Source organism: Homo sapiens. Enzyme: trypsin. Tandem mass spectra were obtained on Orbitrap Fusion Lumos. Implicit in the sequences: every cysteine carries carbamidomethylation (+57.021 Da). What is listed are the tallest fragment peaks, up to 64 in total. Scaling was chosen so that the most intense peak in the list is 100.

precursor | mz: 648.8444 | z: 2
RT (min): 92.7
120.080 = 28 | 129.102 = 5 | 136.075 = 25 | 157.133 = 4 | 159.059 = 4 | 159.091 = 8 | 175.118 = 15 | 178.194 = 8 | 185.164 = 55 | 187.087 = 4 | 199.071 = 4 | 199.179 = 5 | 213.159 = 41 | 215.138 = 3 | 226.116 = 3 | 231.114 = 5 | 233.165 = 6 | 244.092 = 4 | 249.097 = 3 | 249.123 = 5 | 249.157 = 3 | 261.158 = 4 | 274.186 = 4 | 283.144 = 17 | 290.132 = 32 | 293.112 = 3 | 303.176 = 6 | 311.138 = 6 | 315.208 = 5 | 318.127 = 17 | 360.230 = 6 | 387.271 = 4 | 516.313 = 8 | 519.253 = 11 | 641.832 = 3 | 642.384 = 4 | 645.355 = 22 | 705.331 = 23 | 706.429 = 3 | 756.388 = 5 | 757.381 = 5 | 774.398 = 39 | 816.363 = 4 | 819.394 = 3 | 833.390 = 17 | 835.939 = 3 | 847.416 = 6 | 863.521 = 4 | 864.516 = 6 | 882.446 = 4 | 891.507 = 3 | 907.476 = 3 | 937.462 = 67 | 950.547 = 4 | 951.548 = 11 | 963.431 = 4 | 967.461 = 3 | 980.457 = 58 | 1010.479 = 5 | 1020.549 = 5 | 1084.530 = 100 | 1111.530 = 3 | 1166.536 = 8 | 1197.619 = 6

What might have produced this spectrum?
VLFYEEELVR (prob. 99%)

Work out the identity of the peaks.
175.118 is y1; 274.186 is y2; 387.271 is y3; 516.313 is y4; 645.355 is y5; 774.398 is y6; 937.462 is y7; 1084.530 is y8; 1197.619 is y9; 213.159 is b2; 360.230 is b3; 756.388 is y6-H2O; 185.164 is a2; 233.165 is int. LF-CO; 261.158 is int. LF; 283.144 is int. FY-CO; 293.112 is int. YE; 311.138 is int. FY; 120.080 is imm F; 136.075 is imm Y

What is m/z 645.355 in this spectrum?
The peak at m/z 645.355 is assigned to y5, which represents the last 5 residues (EELVR), charge 1+.

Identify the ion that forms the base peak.
Peak at m/z 1084.530, assigned y8: the last 8 residues (FYEEELVR), charge 1+.